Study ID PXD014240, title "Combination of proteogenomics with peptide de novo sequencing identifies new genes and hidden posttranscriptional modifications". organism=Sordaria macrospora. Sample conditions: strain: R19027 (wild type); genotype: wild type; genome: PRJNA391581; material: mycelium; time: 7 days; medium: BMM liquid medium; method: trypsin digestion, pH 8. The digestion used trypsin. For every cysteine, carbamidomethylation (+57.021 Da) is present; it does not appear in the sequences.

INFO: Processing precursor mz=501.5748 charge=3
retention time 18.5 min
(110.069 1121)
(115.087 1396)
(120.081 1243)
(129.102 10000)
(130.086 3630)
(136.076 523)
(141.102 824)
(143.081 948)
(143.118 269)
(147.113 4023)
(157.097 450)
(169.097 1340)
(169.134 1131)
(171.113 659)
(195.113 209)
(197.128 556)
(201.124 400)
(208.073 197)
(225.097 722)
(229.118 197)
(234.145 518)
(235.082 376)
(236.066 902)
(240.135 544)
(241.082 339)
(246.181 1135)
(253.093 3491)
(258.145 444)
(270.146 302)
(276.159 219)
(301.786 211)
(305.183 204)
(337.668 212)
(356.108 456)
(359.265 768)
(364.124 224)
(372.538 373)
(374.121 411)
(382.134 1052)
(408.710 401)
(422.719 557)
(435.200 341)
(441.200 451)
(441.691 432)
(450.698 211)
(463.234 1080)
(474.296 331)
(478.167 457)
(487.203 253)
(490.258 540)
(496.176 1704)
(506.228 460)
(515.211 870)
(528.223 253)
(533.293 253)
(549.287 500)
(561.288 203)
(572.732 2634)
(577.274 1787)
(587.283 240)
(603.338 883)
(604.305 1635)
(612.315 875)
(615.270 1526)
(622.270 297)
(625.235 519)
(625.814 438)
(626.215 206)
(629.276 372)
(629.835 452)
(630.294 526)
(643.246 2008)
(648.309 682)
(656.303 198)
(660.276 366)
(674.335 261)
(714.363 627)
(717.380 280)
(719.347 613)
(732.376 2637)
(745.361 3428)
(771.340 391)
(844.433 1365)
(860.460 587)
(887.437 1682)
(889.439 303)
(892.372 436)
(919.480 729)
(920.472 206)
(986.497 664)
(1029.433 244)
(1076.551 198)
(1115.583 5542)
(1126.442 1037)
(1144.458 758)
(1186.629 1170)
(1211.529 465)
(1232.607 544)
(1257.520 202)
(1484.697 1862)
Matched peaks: 110.069 -> immonium H | 120.081 -> immonium F | 129.102 -> y1-H2O | 130.086 -> y1-NH3 | 147.113 -> y1 | 225.097 -> a2 | 235.082 -> b2-H2O | 246.181 -> y2 | 253.093 -> b2 | 356.108 -> internal-EED-H2O | 359.265 -> y3 | 364.124 -> b3-H2O | 374.121 -> internal-EED | 382.134 -> b3 | 441.691 -> b7-H2O++ | 450.698 -> b7++ | 463.234 -> y11+++ | 474.296 -> y4 | 478.167 -> b4-H2O | 487.203 -> internal-EEDI | 496.176 -> b4 | 515.211 -> b8++ | 528.223 -> internal-HQ[Deamidated]NF | 561.288 -> y9++ | 572.732 -> b9++ | 603.338 -> y5 | 625.235 -> b5-H2O | 625.814 -> y10++ | 626.215 -> b5-NH3 | 629.276 -> b10++ | 643.246 -> b5 | 714.363 -> y6-H2O | 732.376 -> y6 | 771.340 -> b6 | 860.460 -> y7 | 1029.433 -> b8 | 1126.442 -> b9-H2O | 1144.458 -> b9 | 1232.607 -> y10-H2O | 1257.520 -> b10
Top hit: DHQ[Deamidated]NFKEEDIVK [very likely]
Modified residues: deamidation on Q3 | Molecular formula: C65H99N17O24 | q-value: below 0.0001 | Protein match: Uncharacterized protein (SMACR_07978, A0A8S8ZTL5)